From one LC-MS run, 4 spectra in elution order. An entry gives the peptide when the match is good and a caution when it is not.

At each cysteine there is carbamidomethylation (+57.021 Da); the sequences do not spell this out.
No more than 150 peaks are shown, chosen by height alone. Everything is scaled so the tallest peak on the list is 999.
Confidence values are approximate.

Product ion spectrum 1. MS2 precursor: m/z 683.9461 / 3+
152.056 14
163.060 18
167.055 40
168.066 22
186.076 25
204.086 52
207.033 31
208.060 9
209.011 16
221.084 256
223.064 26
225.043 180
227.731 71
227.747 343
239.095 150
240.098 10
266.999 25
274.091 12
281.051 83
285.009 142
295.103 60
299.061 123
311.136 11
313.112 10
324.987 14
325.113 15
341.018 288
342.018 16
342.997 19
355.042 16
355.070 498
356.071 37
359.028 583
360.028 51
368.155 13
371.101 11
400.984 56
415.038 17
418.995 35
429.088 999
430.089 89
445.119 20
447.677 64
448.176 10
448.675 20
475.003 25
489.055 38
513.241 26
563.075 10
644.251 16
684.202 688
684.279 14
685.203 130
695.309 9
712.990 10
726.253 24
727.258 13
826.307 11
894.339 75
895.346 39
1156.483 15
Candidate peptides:
* QQAGQPSSEGGEPAGDCCSK 60%
* other 40%
Identified fragments: 311.136 = b3-NH3, 368.155 = b4-NH3, 447.677 = y8^2+, 448.176 = y8^2+ isotope, 513.241 = b5, 726.253 = y6, 727.258 = y6 isotope, 894.339 = y8, 895.346 = y8 isotope, 1156.483 = b12

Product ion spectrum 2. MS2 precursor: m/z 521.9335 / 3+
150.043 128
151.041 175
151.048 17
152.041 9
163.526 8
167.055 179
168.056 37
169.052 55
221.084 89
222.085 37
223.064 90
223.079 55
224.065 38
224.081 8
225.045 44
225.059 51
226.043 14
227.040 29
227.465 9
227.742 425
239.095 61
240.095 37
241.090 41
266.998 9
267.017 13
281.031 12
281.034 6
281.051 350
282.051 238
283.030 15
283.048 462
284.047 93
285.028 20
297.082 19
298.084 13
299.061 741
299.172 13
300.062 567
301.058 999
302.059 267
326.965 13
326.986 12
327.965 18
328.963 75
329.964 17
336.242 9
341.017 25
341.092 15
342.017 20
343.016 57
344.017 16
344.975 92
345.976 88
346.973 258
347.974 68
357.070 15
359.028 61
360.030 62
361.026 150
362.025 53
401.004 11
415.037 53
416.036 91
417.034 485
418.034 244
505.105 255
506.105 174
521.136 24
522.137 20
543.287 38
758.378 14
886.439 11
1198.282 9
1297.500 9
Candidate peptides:
* QAVPGPQQSQPPSSR 90%
Identified fragments: 299.172 = b3, 543.287 = y5, 758.378 = y7, 886.439 = y8

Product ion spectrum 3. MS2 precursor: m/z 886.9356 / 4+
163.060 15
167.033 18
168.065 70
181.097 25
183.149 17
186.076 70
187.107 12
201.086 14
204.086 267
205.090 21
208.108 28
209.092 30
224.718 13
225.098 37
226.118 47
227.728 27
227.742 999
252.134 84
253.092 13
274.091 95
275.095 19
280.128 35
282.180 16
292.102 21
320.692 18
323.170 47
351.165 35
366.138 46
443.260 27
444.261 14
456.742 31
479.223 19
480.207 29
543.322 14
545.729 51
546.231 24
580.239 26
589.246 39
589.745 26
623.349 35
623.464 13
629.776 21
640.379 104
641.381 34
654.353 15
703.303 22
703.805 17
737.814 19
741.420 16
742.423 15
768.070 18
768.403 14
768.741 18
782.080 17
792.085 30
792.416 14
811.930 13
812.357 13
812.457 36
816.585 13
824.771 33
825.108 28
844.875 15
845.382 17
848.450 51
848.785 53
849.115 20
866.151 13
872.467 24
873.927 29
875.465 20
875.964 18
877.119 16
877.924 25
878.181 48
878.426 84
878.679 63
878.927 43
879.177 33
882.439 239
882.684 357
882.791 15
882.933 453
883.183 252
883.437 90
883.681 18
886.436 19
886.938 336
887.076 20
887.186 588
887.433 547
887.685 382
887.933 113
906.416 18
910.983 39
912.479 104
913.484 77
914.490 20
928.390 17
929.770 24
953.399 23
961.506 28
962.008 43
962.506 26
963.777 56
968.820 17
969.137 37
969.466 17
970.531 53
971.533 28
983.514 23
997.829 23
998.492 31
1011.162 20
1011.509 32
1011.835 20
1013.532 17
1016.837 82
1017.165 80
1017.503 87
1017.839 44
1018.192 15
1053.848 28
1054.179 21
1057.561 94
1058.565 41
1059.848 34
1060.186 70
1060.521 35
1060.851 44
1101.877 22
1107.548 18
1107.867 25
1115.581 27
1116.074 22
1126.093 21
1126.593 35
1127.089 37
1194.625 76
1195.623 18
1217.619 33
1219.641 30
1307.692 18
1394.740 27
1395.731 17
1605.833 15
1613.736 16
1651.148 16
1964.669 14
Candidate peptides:
* QPAAEGSGSDAHSVESLTAQNLSLHSGTATPPLTGR 99%
Identified fragments: 208.108 = b2-H2O, 209.092 = b2-NH3, 226.118 = b2, 280.128 = b3-NH3, 320.692 = y6^2+, 351.165 = b4-NH3, 479.223 = b5-H2O, 480.207 = b5-NH3, 543.322 = y5, 545.729 = b12-H2O^2+, 546.231 = b12-H2O^2+ isotope, 589.246 = b13-H2O^2+, 589.745 = b13-H2O^2+ isotope, 623.349 = y6-NH3, 640.379 = y6, 641.381 = y6 isotope, 654.353 = y13^2+, 703.303 = b15-H2O^2+, 703.805 = b15-H2O^2+ isotope, 741.420 = y7, 742.423 = y7 isotope, 812.357 = b17^2+, 812.457 = y8, 875.465 = y17^2+, 875.964 = y17^2+ isotope, 882.439 = precursor-H2O^4+, 882.684 = precursor-NH3^4+, 882.933 = precursor-NH3^4+ isotope, 883.183 = precursor-NH3^4+ 2nd isotope, 883.437 = precursor-NH3^4+ 3rd isotope, 886.938 = precursor^4+, 887.186 = precursor^4+ isotope, 887.433 = precursor^4+ 2nd isotope, 887.685 = precursor^4+ 3rd isotope, 910.983 = y18^2+, 953.399 = b11-H2O, 961.506 = y19^2+, 962.008 = y19^2+ isotope, 962.506 = y19^2+ 2nd isotope, 968.820 = y29^3+, 970.531 = y10, 971.533 = y10 isotope, 997.829 = y30^3+, 1016.837 = y31^3+, 1017.165 = y31^3+ isotope, 1017.503 = y31^3+ 2nd isotope, 1017.839 = y31^3+ 3rd isotope, 1057.561 = y11, 1058.565 = y11 isotope, 1059.848 = y32^3+, 1060.186 = y32^3+ isotope, 1060.521 = y32^3+ 2nd isotope, 1060.851 = y32^3+ 3rd isotope, 1126.093 = y22^2+, 1126.593 = y22^2+ isotope, 1127.089 = y22^2+ 2nd isotope, 1194.625 = y12, 1195.623 = y12 isotope, 1307.692 = y13, 1394.740 = y14, 1395.731 = y14 isotope

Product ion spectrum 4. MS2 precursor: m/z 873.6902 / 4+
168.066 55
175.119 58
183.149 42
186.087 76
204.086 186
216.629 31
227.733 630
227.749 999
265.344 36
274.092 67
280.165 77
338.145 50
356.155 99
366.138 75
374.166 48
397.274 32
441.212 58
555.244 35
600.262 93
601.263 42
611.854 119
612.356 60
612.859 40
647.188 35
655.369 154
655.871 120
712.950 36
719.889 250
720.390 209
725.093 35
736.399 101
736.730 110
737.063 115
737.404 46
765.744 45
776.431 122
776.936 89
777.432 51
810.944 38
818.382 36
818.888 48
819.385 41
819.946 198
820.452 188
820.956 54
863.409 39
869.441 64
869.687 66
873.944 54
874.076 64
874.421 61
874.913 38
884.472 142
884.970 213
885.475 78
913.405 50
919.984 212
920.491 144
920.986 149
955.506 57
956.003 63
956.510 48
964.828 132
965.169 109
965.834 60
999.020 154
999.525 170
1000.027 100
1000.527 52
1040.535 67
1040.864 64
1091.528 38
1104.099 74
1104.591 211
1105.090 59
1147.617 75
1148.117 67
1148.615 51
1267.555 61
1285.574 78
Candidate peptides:
* ANSTPEPSQQSASPLSAAESLESPGSNRPVVAGLR 90%
Identified fragments: 175.119 = y1, 186.087 = b2, 356.155 = b4-H2O, 374.166 = b4, 600.262 = b6, 601.263 = b6 isotope, 611.854 = y12^2+, 612.356 = y12^2+ isotope, 612.859 = y12^2+ 2nd isotope, 655.369 = y13^2+, 655.871 = y13^2+ isotope, 719.889 = y14^2+, 720.390 = y14^2+ isotope, 736.399 = y22^3+, 736.730 = y22^3+ isotope, 737.063 = y22^3+ 2nd isotope, 776.431 = y15^2+, 776.936 = y15^2+ isotope, 777.432 = y15^2+ 2nd isotope, 810.944 = y16-H2O^2+, 819.946 = y16^2+, 820.452 = y16^2+ isotope, 820.956 = y16^2+ 2nd isotope, 869.441 = precursor-NH3^4+, 869.687 = precursor-NH3^4+ isotope, 884.472 = y17^2+, 884.970 = y17^2+ isotope, 885.475 = y17^2+ 2nd isotope, 919.984 = y18^2+, 920.491 = y18^2+ isotope, 920.986 = y18^2+ 2nd isotope, 955.506 = y19^2+, 956.003 = y19^2+ isotope, 956.510 = y19^2+ 2nd isotope, 964.828 = y29^3+, 965.169 = y29^3+ isotope, 999.020 = y20^2+, 999.525 = y20^2+ isotope, 1000.027 = y20^2+ 2nd isotope, 1000.527 = y20^2+ 3rd isotope, 1104.099 = y22^2+, 1147.617 = y23^2+, 1148.117 = y23^2+ isotope, 1148.615 = y23^2+ 2nd isotope, 1267.555 = b13-H2O, 1285.574 = b13

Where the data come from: Proteolysis: trypsin. Spectra were acquired by HCD fragmentation.